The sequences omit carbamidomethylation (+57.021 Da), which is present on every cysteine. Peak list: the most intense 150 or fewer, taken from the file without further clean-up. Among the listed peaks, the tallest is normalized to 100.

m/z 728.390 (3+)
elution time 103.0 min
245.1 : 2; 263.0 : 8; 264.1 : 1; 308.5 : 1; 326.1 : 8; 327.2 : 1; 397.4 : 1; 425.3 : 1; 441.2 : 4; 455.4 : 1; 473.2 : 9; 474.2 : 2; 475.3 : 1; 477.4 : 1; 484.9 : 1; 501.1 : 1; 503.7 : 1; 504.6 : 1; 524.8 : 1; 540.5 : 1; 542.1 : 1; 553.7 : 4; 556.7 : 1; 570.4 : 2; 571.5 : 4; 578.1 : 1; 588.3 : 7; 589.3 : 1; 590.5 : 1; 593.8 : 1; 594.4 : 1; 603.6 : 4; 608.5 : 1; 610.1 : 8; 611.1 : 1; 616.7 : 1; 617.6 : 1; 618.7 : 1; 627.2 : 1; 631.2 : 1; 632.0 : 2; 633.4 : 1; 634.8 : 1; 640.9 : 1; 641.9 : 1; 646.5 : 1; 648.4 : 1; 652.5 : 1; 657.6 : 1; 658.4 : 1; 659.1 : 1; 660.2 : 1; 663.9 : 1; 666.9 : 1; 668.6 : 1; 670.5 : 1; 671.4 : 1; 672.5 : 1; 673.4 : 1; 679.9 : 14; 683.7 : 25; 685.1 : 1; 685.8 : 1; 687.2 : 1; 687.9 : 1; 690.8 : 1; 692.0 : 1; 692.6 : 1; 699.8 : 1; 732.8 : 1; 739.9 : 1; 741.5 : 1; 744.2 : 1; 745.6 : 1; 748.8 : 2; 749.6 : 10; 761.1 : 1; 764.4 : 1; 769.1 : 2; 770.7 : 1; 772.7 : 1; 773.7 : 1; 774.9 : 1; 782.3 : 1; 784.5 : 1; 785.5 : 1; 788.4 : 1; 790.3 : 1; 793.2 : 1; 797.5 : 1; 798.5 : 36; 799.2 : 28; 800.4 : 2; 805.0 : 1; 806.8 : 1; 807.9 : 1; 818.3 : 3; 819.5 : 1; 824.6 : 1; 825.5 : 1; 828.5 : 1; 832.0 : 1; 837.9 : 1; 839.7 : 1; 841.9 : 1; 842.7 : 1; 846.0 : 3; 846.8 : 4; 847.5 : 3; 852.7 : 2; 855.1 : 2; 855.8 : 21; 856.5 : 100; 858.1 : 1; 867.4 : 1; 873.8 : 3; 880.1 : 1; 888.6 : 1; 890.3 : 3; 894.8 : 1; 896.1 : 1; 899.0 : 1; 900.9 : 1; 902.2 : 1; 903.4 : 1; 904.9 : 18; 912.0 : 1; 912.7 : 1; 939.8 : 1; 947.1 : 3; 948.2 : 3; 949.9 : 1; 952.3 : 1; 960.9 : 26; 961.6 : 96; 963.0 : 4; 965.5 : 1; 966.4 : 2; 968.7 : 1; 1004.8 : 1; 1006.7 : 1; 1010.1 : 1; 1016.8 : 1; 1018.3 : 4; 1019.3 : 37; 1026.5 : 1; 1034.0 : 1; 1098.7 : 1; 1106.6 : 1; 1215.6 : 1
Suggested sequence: IFRAKKFDVLFMVDPIDE
Posterior probability: 99%
Modifications: none; Calculated monoisotopic mass: 2182.1496 Da; Explained intensity: 41%; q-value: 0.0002; Source protein: Heat shock protein 90 homolog (swo1, P41887); Precursor neutral mass: 2182.148 Da
Interpreted peaks: 263.0 (y2) | 473.2 (y4) | 474.2 (y4 13C) | 553.7 (b9²⁺) | 588.3 (y5) | 589.3 (y5 13C) | 610.1 (b10²⁺) | 683.7 (b11²⁺) | 748.8 (b12²⁺) | 798.5 (b13²⁺) | 818.3 (y7) | 856.5 (b14²⁺) | 904.9 (b15²⁺) | 960.9 (b16²⁺)

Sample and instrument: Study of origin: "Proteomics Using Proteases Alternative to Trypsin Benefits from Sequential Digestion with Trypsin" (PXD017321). Species sampled: Schizosaccharomyces pombe OY26. Cells lysed in RIPA with protease inhibitors, short in-gel run on 4-12% Bis-Tris gel, reduction/alkylation, in-gel digestion (AspN or GluC, 16 h), C18 StageTip desalting; nanoLC C18 110 min gradient, Orbitrap Elite, top-20 CID in ion trap. Enzyme used for proteolysis: Glu-C. Instrument and fragmentation method: LTQ Orbitrap Elite, CID. The fragment scans are low resolution (about ±0.5 m/z).